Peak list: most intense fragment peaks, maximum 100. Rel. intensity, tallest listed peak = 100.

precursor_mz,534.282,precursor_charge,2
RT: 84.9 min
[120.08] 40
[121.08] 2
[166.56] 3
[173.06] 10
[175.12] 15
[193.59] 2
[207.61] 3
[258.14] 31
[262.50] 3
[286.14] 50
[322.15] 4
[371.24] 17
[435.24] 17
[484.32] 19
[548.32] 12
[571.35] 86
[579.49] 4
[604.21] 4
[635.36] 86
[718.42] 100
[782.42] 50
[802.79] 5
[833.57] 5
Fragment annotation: 175.12 (y1), 322.15 (y2), 435.24 (y3), 548.32 (y4), 635.36 (y5), 782.42 (y6), 173.06 (b2), 286.14 (b3), 371.24 (y3-CH4SO), 484.32 (y4-CH4SO), 571.35 (y5-CH4SO), 718.42 (y6-CH4SO), 258.14 (a3)
First choice: DGLFSILM[Oxidation]R (0.99)
PTMs: oxidation on M8
Formula: C47H78N12O14S
Calculated monoisotopic mass: 1066.5481 Da
Matched intensity: 87%
Bonds covered: 7 of 8
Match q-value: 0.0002
From protein: Male fertility factor kl5 (kl-5, Q5LJN5)
Protein positions: 2274-2282
Species: Drosophila melanogaster
Precursor neutral mass: 1066.549 Da

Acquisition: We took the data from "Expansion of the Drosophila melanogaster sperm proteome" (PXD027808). Source species: Drosophila melanogaster. The sample: strain: w1118; material: sperm from seminal vesicles; time: 7 days old; medium: cornmeal medium. The proteins underwent trypsin digestion. The instrument used was Q Exactive.